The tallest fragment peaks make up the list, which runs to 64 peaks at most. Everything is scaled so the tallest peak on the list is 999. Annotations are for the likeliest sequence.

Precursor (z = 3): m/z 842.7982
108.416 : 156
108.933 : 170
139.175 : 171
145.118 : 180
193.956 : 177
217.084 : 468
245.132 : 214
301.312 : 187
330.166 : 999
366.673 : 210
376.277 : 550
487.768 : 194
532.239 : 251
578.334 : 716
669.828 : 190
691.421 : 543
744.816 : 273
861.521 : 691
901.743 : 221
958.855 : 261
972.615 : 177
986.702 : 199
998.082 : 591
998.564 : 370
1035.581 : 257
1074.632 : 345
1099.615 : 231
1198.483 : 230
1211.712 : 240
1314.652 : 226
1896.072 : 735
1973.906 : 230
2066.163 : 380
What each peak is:
b3 330.166
y16 1896.072
y3 578.334
y6 861.521
y17 2+ 998.082
y1 376.277
y4 691.421
b2 217.084
y18 2066.163
y8 1074.632
b5 532.239
y9 1211.712
int LM 245.132
First choice: TDLMAVTLAQSLAHNVGIISDK[+229.1629]
Confidence in the match: almost certain
Elemental formula: C107[13C]4H189N28[15N]O35S; Calculated monoisotopic mass: 2525.3726 Da; Error: +0.1 ppm; Share of listed intensity explained: 61%; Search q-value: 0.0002; Residues whose order the peaks leave open: T1-D2, T7-A13, N15-V16, G17-I18, S20-D21

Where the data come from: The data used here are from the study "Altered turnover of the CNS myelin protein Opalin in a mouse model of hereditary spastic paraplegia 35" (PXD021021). The specimen is from Mus musculus. Experimental condition: material: brain myelin; mixed conditions: wild type and FA2H knockout at 6, 13 and 17 months. Proteins were proteolysed with trypsin. Instrument for these spectra: LTQ Orbitrap Velos. Note that fragments of known charge are reported as if singly charged.